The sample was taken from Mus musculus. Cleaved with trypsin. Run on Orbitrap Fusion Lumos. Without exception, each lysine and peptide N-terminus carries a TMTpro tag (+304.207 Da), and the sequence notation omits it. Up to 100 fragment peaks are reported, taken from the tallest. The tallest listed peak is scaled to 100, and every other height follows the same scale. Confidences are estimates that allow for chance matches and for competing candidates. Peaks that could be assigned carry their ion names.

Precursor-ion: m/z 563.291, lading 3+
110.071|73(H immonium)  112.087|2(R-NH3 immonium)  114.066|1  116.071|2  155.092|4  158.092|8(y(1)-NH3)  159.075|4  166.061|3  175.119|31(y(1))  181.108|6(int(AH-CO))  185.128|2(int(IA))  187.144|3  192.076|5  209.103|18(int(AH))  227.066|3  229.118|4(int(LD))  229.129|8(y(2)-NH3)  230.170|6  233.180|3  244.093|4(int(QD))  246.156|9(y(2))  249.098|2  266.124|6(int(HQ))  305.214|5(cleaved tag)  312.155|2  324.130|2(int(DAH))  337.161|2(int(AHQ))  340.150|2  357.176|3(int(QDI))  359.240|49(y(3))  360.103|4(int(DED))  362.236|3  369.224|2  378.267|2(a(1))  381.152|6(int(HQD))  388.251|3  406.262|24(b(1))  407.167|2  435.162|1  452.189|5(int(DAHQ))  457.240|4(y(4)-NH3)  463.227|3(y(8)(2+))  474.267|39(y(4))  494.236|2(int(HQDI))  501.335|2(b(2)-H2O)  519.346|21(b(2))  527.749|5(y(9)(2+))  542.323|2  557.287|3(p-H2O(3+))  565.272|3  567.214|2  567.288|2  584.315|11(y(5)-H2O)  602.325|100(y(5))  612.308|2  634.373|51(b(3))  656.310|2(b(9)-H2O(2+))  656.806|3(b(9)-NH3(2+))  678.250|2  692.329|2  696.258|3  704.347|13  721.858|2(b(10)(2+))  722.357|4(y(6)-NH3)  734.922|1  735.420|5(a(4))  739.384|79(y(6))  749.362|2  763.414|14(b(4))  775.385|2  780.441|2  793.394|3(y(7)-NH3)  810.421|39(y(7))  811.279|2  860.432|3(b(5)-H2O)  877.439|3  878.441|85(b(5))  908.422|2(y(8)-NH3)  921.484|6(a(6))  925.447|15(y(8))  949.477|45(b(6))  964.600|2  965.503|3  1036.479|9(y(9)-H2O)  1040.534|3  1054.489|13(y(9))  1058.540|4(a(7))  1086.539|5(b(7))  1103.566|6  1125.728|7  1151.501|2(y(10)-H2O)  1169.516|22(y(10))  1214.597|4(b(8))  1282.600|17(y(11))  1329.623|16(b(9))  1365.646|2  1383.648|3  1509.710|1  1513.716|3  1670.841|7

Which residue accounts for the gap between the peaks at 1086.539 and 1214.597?
Spacing 128.058 -> glutamine (Q), residue mass 128.059.

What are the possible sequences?
TLDEDAHQDIAR
Match confidence: very high, 99%
Other possibilities: -

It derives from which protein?
Phenazine biosynthesis-like domain-containing protein 2 (Pbld2, Q9CXN7), residues 29 to 40.

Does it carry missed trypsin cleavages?
It has none.

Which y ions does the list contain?
y1, y2, y3, y4, y5, y6, y7, y8, y9, y10 and y11.